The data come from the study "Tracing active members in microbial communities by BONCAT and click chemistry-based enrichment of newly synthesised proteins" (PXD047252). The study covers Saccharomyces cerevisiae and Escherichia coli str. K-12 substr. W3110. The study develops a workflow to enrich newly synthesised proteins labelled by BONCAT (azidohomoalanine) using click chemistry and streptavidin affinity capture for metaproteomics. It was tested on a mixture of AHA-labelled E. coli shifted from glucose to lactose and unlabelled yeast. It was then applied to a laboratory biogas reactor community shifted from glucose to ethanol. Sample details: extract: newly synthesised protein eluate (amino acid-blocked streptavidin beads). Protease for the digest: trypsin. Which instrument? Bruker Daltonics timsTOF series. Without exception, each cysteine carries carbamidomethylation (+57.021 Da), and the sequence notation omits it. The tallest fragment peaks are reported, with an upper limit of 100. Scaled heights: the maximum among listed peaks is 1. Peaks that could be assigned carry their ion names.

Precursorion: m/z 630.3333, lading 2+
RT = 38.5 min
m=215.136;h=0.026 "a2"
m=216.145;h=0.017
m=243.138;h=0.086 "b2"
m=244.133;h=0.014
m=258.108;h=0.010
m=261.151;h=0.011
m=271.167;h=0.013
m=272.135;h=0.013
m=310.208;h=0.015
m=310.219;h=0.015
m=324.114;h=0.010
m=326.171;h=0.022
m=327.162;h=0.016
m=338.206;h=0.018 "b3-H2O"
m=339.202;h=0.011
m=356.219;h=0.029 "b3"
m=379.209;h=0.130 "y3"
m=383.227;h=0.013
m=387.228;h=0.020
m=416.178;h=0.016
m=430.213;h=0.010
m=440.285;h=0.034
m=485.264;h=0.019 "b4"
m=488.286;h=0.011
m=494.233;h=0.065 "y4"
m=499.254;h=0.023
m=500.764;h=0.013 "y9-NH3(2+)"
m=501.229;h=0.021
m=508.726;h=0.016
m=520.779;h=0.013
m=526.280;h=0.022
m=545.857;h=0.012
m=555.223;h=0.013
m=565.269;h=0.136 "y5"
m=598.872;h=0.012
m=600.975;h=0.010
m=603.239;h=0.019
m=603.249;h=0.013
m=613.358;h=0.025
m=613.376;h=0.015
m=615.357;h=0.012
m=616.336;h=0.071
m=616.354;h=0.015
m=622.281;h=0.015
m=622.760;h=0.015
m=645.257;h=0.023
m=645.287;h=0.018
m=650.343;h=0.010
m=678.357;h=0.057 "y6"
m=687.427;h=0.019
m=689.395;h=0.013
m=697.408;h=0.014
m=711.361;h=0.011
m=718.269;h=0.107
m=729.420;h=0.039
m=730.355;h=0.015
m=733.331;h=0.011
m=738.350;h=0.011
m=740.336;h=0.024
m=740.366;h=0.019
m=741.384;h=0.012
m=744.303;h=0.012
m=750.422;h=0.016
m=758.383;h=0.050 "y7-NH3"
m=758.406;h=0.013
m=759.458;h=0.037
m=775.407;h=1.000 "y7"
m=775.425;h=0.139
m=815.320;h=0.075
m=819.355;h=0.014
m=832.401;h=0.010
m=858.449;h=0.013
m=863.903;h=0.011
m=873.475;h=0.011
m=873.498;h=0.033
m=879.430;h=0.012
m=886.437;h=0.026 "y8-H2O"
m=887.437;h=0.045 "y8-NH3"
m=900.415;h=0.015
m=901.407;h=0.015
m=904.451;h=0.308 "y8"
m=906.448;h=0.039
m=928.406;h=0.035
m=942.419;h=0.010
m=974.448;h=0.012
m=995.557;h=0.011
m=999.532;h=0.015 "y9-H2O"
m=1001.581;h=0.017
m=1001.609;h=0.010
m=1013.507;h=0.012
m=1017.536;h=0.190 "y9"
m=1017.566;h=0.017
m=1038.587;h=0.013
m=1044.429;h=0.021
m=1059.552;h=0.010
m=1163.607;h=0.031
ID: ELLEPIADGFR, probability 99%
Error: -2.9 ppm | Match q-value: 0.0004 | Source protein: Catalase-peroxidase 1 (katG1, Q7A978) | Location: 570-580 | Observed mass: 1258.652 Da | Residues whose order the peaks leave open: E1-L2, G9-R11